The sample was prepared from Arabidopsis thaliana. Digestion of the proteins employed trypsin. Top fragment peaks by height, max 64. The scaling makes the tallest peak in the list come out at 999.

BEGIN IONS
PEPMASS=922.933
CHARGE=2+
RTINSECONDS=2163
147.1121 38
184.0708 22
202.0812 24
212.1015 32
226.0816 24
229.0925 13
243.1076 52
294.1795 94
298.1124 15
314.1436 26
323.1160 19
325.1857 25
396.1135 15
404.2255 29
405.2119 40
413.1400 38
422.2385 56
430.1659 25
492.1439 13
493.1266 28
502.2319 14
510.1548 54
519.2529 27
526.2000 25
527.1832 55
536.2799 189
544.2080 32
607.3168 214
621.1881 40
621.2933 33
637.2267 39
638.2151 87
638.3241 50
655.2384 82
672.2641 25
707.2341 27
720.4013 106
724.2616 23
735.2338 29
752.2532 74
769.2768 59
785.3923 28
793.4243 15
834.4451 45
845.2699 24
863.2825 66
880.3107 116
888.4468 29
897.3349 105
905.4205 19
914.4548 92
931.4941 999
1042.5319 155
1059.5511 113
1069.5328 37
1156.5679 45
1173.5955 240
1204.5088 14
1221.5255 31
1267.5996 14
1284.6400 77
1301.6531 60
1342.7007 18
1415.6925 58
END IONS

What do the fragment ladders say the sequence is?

The precursor appears at m/z 922.933 with charge 2+; its neutral mass is 1843.851 Da.

Here is the y series, read from the C-terminus and starting from water plus a proton (19.018):
y1 147.1121: +128.0943 = K
y2 294.1795: +147.0674 = F
y3 422.2385: +128.0590 = Q
y4 536.2799: +114.0414 = N
y5 607.3168: +71.0369 = A
y6 720.4013: +113.0845 = L/I
y7 834.4451: +114.0438 = N
y8 931.4941: +97.0490 = P
y9 1059.5511: +128.0570 = Q
y10 1173.5955: +114.0444 = N
y11 1301.6531: +128.0576 = Q
y12 1415.6925: +114.0394 = N
Between the last y ion and the whole peptide (MH+): 429.17 = a gap, not read here

Reading the b ions from the N-terminus, with a proton (1.007) as the start:
b? 202.0812: +201.0739 = maybe N + S; order not shown
b? 430.1659: +228.0847 = maybe M + P, or N + N; order not shown
b? 544.2080: +114.0421 = N
b? 672.2641: +128.0561 = Q

Together the steps give <201.0739><228.0847>NQNQPNLANQFK, with each open stretch written as its mass. Read L as L or I.

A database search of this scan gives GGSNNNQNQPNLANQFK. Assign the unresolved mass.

The gap of 201.0739 is GGS, calculated 201.075.
The gap of 228.0847 is NN, calculated 228.086.
Peptide mass: 1843.856 Da (calculated).

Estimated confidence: 0.99
Fragment annotation: 147.1121: y1; 184.0708: b3-H2O; 202.0812: b3; 212.1015: internal PN; 229.0925: internal NN; 243.1076: internal NQ; 294.1795: y2; 298.1124: b4-H2O; 314.1436: internal ANQ; 325.1857: internal PNL; 404.2255: y3-H2O; 405.2119: y3-NH3; 413.1400: b5-NH3; 422.2385: y3; 430.1659: b5; 519.2529: y4-NH3; 526.2000: b6-H2O; 527.1832: b6-NH3; 536.2799: y4; 544.2080: b6; 607.3168: y5; 638.3241: internal PNLANQ; 655.2384: b7-NH3; 672.2641: b7; 720.4013: y6; 769.2768: b8-NH3; 834.4451: y7; 897.3349: b9-NH3; 931.4941: y8; 1042.5319: y9-NH3; 1059.5511: y9; 1156.5679: y10-NH3; 1173.5955: y10; 1221.5255: b12-NH3; 1301.6531: y11; 1415.6925: y12